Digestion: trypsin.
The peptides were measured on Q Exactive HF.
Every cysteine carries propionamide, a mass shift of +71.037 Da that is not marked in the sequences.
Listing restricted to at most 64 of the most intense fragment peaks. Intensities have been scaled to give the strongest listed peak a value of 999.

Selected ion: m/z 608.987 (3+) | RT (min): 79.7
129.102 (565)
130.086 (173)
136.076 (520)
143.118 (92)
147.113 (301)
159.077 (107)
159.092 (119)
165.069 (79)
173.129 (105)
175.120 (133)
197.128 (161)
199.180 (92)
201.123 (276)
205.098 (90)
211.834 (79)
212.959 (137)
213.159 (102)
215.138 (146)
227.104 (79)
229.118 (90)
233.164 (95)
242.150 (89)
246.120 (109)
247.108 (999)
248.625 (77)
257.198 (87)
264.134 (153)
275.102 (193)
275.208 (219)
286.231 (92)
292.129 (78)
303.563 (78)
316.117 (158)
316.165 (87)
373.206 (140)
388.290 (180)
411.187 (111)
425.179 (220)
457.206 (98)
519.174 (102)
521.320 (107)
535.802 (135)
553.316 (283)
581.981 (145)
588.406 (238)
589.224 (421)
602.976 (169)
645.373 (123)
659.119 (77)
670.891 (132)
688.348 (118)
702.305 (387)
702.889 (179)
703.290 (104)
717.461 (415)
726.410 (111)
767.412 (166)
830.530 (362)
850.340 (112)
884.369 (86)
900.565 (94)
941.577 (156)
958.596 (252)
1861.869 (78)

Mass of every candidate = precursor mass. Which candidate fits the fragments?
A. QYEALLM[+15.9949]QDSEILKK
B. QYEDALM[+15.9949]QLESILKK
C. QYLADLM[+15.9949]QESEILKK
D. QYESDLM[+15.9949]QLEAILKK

QYEDALM[+15.9949]QLESILKK, choice B. Counting the matched b and y ions gives 7 for A, 12 for B, 6 for C and 6 for D.

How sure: 99%
Ions assigned:
| m/z | ion |
|---|---|
| 129.10 | y1-H2O |
| 130.09 | y1-NH3 |
| 136.08 | immonium Y |
| 147.11 | y1 |
| 173.13 | int(SI-CO) |
| 201.12 | int(SI) |
| 242.15 | int(QL) |
| 257.20 | y2-H2O |
| 264.13 | a2 |
| 275.10 | b2-NH3 |
| 275.21 | y2 |
| 292.13 | b2 |
| 388.29 | y3 |
| 519.17 | b4-NH3 |
| 521.32 | y9-CH4SO 2+ |
| 553.32 | y9 2+ |
| 588.41 | y5 |
| 589.22 | b5-H2O |
| 602.98 | prec-H2O 3+ |
| 645.37 | y11 2+ |
| 670.89 | y12-CH4SO 2+ |
| 702.31 | b6-H2O |
| 702.89 | y12 2+ |
| 703.29 | b6-NH3 |
| 717.46 | y6 |
| 767.41 | y13 2+ |
| 830.53 | y7 |
| 850.34 | b7-NH3 |
| 941.58 | y8-NH3 |
| 958.60 | y8 |